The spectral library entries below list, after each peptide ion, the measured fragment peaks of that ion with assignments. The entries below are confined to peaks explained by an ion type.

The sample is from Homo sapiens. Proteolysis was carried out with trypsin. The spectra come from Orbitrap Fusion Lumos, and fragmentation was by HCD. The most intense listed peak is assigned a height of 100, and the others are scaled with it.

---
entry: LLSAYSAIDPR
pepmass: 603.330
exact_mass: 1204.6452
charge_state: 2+
mzs: [131.082, 136.076, 159.077, 175.120, 183.114, 199.181, 201.124, 227.176, 229.119, 255.146, 272.173, 296.198, 314.209, 322.142, 367.236, 387.192, 435.226, 520.316, 530.299, 548.313, 571.324, 635.338, 658.356, 688.367, 821.421, 892.456, 961.474, 979.489, 1092.569]
intensities: [2, 9, 3, 8, 2, 35, 3, 16, 2, 2, 100, 4, 6, 3, 4, 2, 2, 2, 2, 2, 6, 2, 16, 2, 13, 8, 2, 36, 2]
annotation: ["int. SA-28", "Imm-Y", "int. SA", "y1", "int. LS-18", "a2", "int. LS", "b2", "int. ID", "y2-17", "y2", "b3-18", "b3", "int. SAY", "b4-18", "int. SAID", "int. LSAY", "a5", "b5-18", "b5", "y5", "b6", "y6", "b7-18", "y7", "y8", "y9-18", "y9", "y10"]
Certainty: confident

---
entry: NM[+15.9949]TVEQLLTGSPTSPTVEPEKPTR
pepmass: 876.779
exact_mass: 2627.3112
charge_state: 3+
mzs: [175.120, 185.092, 198.088, 245.060, 258.110, 262.087, 268.130, 286.141, 345.124, 353.184, 363.135, 364.210, 371.195, 373.221, 444.193, 462.204, 501.316, 577.317, 611.828, 620.832, 701.298, 719.305, 719.884, 727.413, 763.400, 791.911, 815.371, 832.391, 842.436, 842.937, 856.456, 871.110, 889.972, 898.977, 955.522, 1019.549, 1056.569, 1084.069, 1153.625, 1175.623, 1184.128, 1240.654, 1341.707, 1438.759, 1525.790, 1526.797, 1582.814, 1683.856]
intensities: [10, 6, 10, 10, 10, 71, 14, 6, 35, 7, 28, 8, 7, 27, 34, 12, 21, 31, 7, 15, 7, 9, 55, 74, 17, 45, 14, 22, 35, 46, 47, 6, 6, 50, 24, 16, 14, 36, 100, 8, 21, 21, 11, 52, 7, 8, 19, 22]
annotation: ["y1", "int. SP", "b2-64", "b2-17", "int. EQ", "b2", "int. SPT-18", "int. SPT", "b3-18", "int. EQL-18", "b3", "y6(2+)", "int. EQL", "y3", "b4-18", "b4", "y4", "y10(2+)", "y11-18(2+)", "y11(2+)", "b6-18", "b6", "y13(2+)", "y6", "y14(2+)", "y15(2+)", "b7-17", "b7", "y16(2+)", "y16(2+) isotope", "y7", "precursor-17(3+)", "y17-18(2+)", "y17(2+)", "y8", "y19(2+)", "y9", "y20(2+)", "y10", "y22-17(2+)", "y22(2+)", "y11", "y12", "y13", "y14", "y14 isotope", "y15", "y16"]
Certainty: confident

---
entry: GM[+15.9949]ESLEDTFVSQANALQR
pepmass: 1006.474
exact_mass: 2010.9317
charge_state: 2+
mzs: [303.177, 334.108, 416.263, 516.212, 601.344, 672.379, 887.474, 986.543, 1133.610, 1234.660, 1349.681, 1478.718, 1591.823]
intensities: [17, 19, 13, 13, 15, 20, 100, 45, 51, 28, 38, 26, 14]
annotation: ["y2", "b3", "y3", "b5-18", "y5", "y6", "y8", "y9", "y10", "y11", "y12", "y13", "y14"]
Certainty: confident

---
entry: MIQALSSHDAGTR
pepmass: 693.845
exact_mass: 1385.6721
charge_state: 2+
mzs: [175.119, 200.102, 217.137, 244.094, 245.133, 373.191, 404.227, 444.227, 519.255, 563.270, 571.783, 743.347, 830.376, 943.458, 1014.497, 1015.496, 1142.555]
intensities: [70, 19, 100, 26, 34, 51, 47, 59, 25, 68, 33, 41, 78, 76, 54, 60, 43]
annotation: ["y1", "int. QA", "a2", "int. DAG", "b2", "b3", "y4", "b4", "y5", "y11-17(2+)", "y11(2+)", "y7", "y8", "y9", "y10", "y10 isotope", "y11"]
Certainty: confident